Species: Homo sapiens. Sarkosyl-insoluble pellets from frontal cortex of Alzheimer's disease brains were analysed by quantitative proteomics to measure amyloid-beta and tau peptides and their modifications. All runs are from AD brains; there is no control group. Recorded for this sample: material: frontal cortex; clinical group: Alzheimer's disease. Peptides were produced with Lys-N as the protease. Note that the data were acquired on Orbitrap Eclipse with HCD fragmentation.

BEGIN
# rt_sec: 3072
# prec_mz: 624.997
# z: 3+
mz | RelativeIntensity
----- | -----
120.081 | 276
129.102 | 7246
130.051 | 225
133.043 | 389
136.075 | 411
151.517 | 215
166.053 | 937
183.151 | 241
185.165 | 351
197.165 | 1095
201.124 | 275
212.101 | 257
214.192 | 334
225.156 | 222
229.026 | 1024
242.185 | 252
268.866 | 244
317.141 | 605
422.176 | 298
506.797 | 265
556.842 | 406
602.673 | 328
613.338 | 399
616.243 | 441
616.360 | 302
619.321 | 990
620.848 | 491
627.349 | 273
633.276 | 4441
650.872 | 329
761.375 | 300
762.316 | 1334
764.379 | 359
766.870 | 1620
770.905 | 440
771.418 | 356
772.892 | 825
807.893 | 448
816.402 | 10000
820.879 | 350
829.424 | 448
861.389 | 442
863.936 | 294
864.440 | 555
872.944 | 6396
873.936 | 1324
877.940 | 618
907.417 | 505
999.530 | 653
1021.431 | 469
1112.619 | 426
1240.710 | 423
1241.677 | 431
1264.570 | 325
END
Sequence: KIVLRLEC(+57.02)VEPNC(+57.02)RS
P(correct): 0.99
Molecular formula: C78H137N25O24S2 | Share of listed intensity explained: 59% | Bonds covered: 8 of 14 | Order not shown by the fragments: L4-E7, P11-N12, C13-S15
Interpreted peaks: imm C(cam) = 133.043; int PN = 212.101; a2 = 214.192; b2-NH3 = 225.156; b2 = 242.185; y5²⁺ = 317.141; y3 = 422.176; b8²⁺ = 506.797; y5-NH3 = 616.243; precursor-NH3³⁺ = 619.321; b10²⁺ = 620.848; y5 = 633.276; y6 = 762.316; y12²⁺ = 766.870; y13-NH3²⁺ = 807.893; y13²⁺ = 816.402; y7 = 861.389; y14-H2O²⁺ = 863.936; y14-NH3²⁺ = 864.440; y14²⁺ = 872.944; y8 = 1021.431; b10 = 1240.710